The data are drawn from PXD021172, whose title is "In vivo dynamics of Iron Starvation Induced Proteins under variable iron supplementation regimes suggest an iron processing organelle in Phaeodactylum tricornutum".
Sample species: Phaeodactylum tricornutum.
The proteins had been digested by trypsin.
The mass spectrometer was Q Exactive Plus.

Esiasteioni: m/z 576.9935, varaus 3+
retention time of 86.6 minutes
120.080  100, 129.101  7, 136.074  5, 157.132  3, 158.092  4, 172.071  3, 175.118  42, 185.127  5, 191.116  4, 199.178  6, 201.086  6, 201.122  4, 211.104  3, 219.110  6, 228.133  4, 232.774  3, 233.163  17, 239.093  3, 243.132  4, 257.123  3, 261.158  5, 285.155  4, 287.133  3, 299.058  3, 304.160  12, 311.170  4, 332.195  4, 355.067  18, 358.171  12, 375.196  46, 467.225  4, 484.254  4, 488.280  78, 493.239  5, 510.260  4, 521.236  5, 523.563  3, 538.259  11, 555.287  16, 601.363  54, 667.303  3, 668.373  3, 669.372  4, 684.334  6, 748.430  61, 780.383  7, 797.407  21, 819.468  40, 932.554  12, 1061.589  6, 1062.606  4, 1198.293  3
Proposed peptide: LNGAQALELAFLIAER
Certainty: 99%
Other contenders: none found
Modified residues: none
Elemental formula: C78H129N21O23
Theoretical neutral mass: 1727.9570 Da
Precursor mass error: +1.0 ppm
Explained intensity: 87%
Backbone bonds with an ion: 13 of 15
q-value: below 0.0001
From protein: Phospho-2-dehydro-3-deoxyheptonate aldolase (AroA, B7FRJ9)
Species: Phaeodactylum tricornutum
Order not fixed by the main ion series: L1-N2, A4-Q5
Peak annotations: F immonium at 120.080, int AL-CO at 157.132, y1-NH3 at 158.092, int NG at 172.071, y1 at 175.118, int AL at 185.127, int AF-CO at 191.116, int AE at 201.086, b2-NH3 at 211.104, int AF at 219.110, b2 at 228.133, int FL-CO at 233.163, int LE at 243.132, int GAQ at 257.123, int FL at 261.158, b3 at 285.155, y2-NH3 at 287.133, y2 at 304.160, int LAF at 332.195, y3-NH3 at 358.171, y3 at 375.196, b5-NH3 at 467.225, b5 at 484.254, y4 at 488.280, b6-NH3 at 538.259, b6 at 555.287, y5 at 601.363, b7 at 668.373, y6 at 748.430, b8-NH3 at 780.383, b8 at 797.407, y7 at 819.468, y8 at 932.554, y9 at 1061.589